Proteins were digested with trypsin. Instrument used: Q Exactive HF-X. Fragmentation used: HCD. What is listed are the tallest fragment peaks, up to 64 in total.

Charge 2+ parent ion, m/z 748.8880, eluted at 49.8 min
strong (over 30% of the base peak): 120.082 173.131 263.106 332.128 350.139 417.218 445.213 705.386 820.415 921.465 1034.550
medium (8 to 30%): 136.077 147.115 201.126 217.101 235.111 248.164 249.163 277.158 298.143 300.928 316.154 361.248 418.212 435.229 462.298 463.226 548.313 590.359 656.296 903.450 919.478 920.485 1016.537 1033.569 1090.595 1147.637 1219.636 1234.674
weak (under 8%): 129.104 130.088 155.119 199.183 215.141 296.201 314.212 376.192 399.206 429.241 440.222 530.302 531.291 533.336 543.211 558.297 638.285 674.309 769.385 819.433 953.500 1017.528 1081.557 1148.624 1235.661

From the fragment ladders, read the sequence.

Precursor record: m/z 748.8880 | charge 2+ | neutral mass 1495.761 Da.

y fragments, read from the C-terminus, starting with one water and one proton (19.018):
y1 147.115: +128.097 = K
y2 248.164: +101.049 = T
y3 361.248: +113.084 = L/I
y4 462.298: +101.050 = T
y5 533.336: +71.038 = A
y6 590.359: +57.023 = G
y7 705.386: +115.027 = a gap consistent with D
y8 820.415: +115.029 = D
y9 921.465: +101.050 = T
y10 1034.550: +113.085 = L/I
y11 1147.637: +113.087 = L/I
y12 1234.674: +87.037 = S
From: last y ion; to: whole peptide (MH+); difference: 262.09 = perhaps D + F, or M + M (order unknown)

b ions read from the N-terminal end; the starting point is a proton (1.007):
b2 263.106: +262.099 = perhaps D + F, or M + M (order unknown)
b3 350.139: +87.033 = S
b4 463.226: +113.087 = L/I

That gives <gap 262.099>SLLTD<gap 115.027>GATLTK; these steps do not settle the rest. Leu and Ile weigh the same, so both are written L.

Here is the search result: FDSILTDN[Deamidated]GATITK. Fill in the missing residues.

262.099 Da is FD, whose residues add up to 262.095.
115.027 Da is N[Deamidated], whose residues add up to 115.027.
The peptide's calculated mass is 1495.741 Da.

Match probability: 99%
Peak identities: 921.465 y9, 1034.550 y10, 350.139 b3, 332.128 b3-H2O, 263.106 b2, 120.082 Imm-F, 820.415 y8, 173.131 int. SI-CO, 445.213 b4-H2O, 705.386 y7, 590.359 y6, 435.229 a4, 316.154 int. DSI, 248.164 y2, 201.126 int. SI, 463.226 b4, 235.111 a2, 298.143 int. DSI-H2O, 1016.537 y10-H2O, 462.298 y4, 1234.674 y12, 361.248 y3, 147.115 y1, 1147.637 y11, 903.450 y9-H2O, 215.141 int. LT, 314.212 int. SIL, 429.241 int. DSIL, 533.336 y5, 129.104 y1-H2O, 558.297 b5-H2O, 1017.528 y10-NH3, 130.088 y1-NH3, 296.201 int. SIL-H2O